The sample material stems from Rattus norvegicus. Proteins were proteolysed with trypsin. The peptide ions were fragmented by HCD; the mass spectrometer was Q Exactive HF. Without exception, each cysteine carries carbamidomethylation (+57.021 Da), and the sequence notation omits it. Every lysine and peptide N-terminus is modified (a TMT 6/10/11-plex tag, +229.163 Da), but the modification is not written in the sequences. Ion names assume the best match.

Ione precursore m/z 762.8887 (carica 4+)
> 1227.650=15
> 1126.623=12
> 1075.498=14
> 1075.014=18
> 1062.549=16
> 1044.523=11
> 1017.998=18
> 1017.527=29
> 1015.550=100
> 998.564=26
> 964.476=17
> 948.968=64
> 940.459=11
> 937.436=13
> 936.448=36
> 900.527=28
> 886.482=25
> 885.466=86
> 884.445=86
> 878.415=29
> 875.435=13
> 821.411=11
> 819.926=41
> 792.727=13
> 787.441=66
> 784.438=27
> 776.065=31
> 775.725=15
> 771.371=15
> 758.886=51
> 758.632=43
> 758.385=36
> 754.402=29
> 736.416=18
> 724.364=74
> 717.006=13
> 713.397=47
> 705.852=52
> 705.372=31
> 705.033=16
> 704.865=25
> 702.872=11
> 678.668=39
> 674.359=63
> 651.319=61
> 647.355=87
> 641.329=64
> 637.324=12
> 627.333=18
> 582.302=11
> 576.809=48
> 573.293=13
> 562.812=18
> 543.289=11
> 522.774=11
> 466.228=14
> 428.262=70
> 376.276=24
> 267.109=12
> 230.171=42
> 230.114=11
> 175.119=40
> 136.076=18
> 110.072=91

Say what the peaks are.
175.119 = y1+, 724.364 = y6+, 936.448 = y8+, 647.355 = y9++, 704.865 = y10++, 754.402 = y11++, 819.926 = y12++, 884.445 = y13++, 948.968 = y14++, 678.668 = y15+++, 1075.014 = y16++, 717.006 = y16+++, 674.359 = b4+, 787.441 = b5+, 900.527 = b6+, 1015.550 = b7+, 576.809 = b8++, 641.329 = b9++, 705.852 = b10++, 771.371 = b11++, 878.415 = b13++, 705.033 = b14+++, 775.725 = b16+++, 875.435 = y13-H2O++, 940.459 = y14-NH3++, 758.385 = prec-H2O++++, 758.632 = prec-NH3++++, 267.109 = internal HE, 110.072 = H immonium, 136.076 = Y immonium, 230.171 = intact tag, 705.372 = b14+++ isotope, 758.886 = prec-NH3++++ isotope, 776.065 = b16+++ isotope

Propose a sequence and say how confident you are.
VESELLDHEEMVDKPDIGSYER
Probability: 0.99
Lower-ranked matches: none close

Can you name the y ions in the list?
y1, y6, y8, y9, y10, y11, y12, y13, y14, y15 and y16.

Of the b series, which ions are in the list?
b4, b5, b6, b7, b8, b9, b10, b11, b13, b14 and b16.